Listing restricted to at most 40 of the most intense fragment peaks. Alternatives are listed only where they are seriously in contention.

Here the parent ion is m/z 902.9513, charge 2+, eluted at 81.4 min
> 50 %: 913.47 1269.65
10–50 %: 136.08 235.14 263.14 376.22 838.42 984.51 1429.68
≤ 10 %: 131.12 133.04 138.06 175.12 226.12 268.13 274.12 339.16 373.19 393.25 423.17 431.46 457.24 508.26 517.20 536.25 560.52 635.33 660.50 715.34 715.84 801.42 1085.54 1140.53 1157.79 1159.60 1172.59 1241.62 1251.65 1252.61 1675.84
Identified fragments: [(175.12, "y1 +R"), (913.47, "y9"), (457.24, "y9^2"), (984.51, "y10 +A"), (1172.59, "y12 +ST"), (1269.65, "y13 +P"), (635.33, "y13^2"), (1429.68, "y14 +C[+57.0215]"), (715.34, "y14^2"), (263.14, "b2 +YV"), (376.22, "b3 +L"), (536.25, "b4 +C[+57.0215]"), (1252.61, "y13-17"), (235.14, "a2"), (226.12, "int. APG"), (274.12, "int. LC[+57.0215]"), (373.19, "int. VLC[+57.0215]"), (133.04, "immonium C(cam)"), (136.08, "immonium Y"), (715.84, "y14^2 13C")]
Top hit: YVLC[+57.0215]PSTAPGPTLSADR, probability 0.99
Share of listed intensity explained: 81% | Cleavages seen: 7 of 16 | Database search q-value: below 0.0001 | Observed mass: 1803.888 Da | Residues the ladder does not order: Y1-V2, S6-T7, P9-D16

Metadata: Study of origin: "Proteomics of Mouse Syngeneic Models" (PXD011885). Sample from Mus musculus. Experimental condition: strain: LLCsr; tumor type: lung cancer; extract: membrane-enriched fraction. The sample was digested using trypsin. Fragment spectra were generated by HCD and measured on Q Exactive.